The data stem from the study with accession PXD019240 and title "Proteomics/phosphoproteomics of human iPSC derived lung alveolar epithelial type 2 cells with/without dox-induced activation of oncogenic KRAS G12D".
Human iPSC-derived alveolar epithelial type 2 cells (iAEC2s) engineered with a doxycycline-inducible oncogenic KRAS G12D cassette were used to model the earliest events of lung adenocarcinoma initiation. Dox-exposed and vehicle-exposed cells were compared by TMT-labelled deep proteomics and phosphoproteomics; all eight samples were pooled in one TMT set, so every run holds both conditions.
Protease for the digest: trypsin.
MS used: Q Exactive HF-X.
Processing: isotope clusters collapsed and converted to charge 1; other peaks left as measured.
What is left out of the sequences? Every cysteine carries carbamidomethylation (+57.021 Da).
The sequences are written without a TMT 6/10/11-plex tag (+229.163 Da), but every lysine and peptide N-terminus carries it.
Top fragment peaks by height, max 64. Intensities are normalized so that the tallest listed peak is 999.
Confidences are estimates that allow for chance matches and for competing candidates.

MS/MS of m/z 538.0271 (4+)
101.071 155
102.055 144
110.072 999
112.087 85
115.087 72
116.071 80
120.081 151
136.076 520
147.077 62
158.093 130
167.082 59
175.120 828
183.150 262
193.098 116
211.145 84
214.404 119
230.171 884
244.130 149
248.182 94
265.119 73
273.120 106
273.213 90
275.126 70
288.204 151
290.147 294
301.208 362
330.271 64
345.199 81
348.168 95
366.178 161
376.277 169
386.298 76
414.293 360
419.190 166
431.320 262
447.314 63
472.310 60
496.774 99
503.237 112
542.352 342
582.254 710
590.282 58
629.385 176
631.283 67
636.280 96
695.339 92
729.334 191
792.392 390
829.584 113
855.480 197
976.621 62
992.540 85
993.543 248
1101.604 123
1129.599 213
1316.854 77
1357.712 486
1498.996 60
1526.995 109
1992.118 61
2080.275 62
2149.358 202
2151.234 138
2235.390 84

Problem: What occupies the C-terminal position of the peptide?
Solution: That is arginine (R).

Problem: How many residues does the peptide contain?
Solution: 16 residues.

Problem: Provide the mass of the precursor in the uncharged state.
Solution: A neutral mass of 2148.079 Da follows from (m/z − 1.00728) × 4.

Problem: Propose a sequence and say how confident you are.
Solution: ALQSPEHHIDPIYEDR
Match confidence: 0.99

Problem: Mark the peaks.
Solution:
101.071 immonium Q
102.055 immonium E
110.072 immonium H
112.087 immonium R-NH3
136.076 immonium Y
158.093 y1-NH3
175.120 y1
183.150 int(PI-CO)
211.145 int(PI)
230.171 whole tag
273.120 y2-NH3
273.213 a1
275.126 int(HH)
290.147 y2
301.208 b1
366.178 int(HID)
386.298 a2
414.293 b2
419.190 y3
496.774 b7 2+
503.237 int(HHID)
542.352 b3
582.254 y4
629.385 b4
695.339 y5
729.334 int(PEHHID)
792.392 y6
855.480 b6
992.540 b7
1101.604 a8
1129.599 b8
1357.712 b10

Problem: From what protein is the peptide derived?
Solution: Catenin delta-2 (CTNND2, Q9UQB3), residues 412 to 427.

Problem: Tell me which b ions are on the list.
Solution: b1, b2, b3, b4, b6, b7, b8 and b10.

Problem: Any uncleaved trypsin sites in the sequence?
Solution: No site was missed.

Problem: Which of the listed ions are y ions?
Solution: y1, y2, y3, y4, y5 and y6.